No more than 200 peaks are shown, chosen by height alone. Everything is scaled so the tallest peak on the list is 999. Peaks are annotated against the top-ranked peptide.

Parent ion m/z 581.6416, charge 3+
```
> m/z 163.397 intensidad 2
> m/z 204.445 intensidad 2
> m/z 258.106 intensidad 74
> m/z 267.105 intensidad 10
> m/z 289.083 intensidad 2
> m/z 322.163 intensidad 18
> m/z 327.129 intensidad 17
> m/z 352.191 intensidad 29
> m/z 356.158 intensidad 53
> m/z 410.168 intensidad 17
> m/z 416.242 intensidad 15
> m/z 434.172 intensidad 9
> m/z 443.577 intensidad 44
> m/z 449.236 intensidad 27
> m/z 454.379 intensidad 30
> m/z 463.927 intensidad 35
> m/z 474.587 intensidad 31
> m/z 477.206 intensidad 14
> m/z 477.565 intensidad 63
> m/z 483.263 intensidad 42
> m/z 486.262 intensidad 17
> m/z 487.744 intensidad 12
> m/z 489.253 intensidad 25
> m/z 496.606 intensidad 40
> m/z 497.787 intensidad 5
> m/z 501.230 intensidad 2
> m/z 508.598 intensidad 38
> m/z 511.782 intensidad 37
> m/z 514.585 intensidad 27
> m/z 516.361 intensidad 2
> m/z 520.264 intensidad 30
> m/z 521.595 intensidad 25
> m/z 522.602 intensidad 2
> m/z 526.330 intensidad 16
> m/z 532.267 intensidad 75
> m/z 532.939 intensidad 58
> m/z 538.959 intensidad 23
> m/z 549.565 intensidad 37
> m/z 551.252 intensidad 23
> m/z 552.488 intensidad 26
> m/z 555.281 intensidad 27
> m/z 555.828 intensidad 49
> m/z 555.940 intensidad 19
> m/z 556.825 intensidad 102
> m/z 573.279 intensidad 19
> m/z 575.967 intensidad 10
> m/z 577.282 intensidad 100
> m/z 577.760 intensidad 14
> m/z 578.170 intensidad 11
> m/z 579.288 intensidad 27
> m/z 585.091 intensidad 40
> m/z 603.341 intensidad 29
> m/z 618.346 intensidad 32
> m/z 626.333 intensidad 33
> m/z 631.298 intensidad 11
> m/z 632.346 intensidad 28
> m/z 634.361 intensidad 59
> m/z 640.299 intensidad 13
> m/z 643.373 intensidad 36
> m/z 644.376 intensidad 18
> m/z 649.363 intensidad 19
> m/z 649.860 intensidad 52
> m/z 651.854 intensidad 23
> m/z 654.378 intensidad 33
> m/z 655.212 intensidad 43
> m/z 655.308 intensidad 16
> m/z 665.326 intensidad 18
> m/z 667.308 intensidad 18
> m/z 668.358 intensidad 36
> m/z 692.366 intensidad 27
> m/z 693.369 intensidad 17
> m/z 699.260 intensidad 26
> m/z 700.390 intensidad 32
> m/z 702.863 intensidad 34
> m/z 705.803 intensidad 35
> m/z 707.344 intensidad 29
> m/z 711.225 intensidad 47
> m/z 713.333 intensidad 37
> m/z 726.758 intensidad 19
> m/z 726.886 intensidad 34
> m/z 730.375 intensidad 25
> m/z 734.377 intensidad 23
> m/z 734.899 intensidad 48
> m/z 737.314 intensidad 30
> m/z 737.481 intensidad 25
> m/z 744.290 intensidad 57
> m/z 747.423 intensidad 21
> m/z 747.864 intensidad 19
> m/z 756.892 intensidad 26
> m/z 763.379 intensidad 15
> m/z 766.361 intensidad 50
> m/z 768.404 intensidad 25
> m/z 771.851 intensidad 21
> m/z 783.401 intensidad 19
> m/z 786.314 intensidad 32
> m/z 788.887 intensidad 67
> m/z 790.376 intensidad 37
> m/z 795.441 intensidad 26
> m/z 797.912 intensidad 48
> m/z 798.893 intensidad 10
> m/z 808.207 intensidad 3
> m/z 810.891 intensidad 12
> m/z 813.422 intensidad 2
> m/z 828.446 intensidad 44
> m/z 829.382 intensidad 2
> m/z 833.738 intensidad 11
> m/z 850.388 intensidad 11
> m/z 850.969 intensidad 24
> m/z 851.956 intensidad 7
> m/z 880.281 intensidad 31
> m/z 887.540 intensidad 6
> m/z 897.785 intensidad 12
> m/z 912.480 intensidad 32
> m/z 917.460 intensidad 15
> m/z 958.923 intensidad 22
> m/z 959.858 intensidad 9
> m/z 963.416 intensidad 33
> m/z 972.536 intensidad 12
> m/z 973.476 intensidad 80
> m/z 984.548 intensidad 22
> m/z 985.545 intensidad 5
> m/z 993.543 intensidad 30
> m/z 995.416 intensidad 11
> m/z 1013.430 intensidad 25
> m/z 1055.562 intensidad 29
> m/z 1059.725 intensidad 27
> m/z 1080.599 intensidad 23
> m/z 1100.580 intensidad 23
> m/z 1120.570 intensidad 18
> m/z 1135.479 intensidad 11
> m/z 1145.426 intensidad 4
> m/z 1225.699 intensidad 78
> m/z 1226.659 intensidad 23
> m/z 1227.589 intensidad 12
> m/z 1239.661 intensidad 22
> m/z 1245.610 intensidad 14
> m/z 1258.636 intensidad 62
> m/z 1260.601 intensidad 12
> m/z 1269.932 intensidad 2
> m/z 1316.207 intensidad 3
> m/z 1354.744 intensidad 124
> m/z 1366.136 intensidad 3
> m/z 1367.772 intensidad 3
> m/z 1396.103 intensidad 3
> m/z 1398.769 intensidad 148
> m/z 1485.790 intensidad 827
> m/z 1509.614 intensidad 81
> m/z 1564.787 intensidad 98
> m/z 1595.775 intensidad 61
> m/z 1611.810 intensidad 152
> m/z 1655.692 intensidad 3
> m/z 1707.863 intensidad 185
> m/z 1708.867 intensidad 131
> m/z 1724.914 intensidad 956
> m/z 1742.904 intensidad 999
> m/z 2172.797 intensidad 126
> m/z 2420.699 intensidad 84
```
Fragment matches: 828.446 = y7, 984.548 = y8, 556.825 = y9^2, 649.363 = y11^2, 1398.769 = y12, 1485.790 = y13, 258.106 = b2, 1611.810 = b14, 327.129 = b3-H2O, 618.346 = b11-H2O^2, 575.967 = prec-NH3^3, 1742.904 = prec, 985.545 = y8 M+1
Top hit: EQSTGQKRPLKNDEL (0.90)
Chemical formula: C72H123N23O27; Calculated monoisotopic mass: 1741.8959 Da; Error: +4.1 ppm; Share of listed intensity explained: 32%; Bond coverage: 7 of 14; Measured neutral mass: 1741.903 Da; Order not fixed by the main ion series: E1-Q2, G5-Q6, P9-E14

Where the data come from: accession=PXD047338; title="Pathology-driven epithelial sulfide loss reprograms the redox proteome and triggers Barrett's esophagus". The biological source of the sample is Homo sapiens. The sample: material: esophageal biopsy. The digest was prepared with trypsin. What were the spectra measured on? timsTOF Pro 2.